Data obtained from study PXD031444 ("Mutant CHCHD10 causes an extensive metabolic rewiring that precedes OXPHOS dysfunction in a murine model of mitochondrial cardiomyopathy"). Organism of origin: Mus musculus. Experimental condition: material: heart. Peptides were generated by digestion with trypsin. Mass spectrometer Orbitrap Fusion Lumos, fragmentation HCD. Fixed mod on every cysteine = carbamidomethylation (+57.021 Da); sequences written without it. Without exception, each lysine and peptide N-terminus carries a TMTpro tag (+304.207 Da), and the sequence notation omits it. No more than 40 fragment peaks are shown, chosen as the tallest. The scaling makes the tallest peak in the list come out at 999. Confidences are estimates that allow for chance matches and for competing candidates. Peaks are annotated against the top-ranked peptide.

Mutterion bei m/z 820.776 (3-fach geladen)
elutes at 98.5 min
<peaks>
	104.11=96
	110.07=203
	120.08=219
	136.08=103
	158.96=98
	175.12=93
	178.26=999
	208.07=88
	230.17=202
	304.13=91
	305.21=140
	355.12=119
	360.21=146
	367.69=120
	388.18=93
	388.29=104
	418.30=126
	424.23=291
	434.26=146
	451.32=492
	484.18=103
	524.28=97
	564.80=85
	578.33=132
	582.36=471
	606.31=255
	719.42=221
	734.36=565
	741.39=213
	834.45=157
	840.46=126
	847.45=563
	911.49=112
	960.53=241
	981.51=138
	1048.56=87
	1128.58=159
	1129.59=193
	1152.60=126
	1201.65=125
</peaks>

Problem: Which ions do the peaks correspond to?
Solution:
451.32 y1 +K
582.36 y2 +M
719.42 y3 +H
360.21 y3 2+
834.45 y4 +D
981.51 y5 +F
1128.58 y6 +F
564.80 y6 2+
434.26 b1 +E
606.31 b3 +GD
734.36 b4 +Q
847.45 b5 +L
960.53 b6 +L
1201.65 b9-H2O
110.07 H immonium
120.08 F immonium
305.21 intact tag
1129.59 y6 M+1

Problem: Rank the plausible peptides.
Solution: EGDQLLSATIFFDHMK, 0.99

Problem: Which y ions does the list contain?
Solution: y1, y2, y3, y4, y5 and y6.

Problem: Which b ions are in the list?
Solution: b1, b3, b4, b5 and b6.

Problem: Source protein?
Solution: AHNAK nucleoprotein 2 (Ahnak2, A0A7N9VR94), residues 151 to 166.

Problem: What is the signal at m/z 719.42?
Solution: The ion y3 gives the peak at m/z 719.42; it corresponds to the last 3 residues (HMK), charge 1+.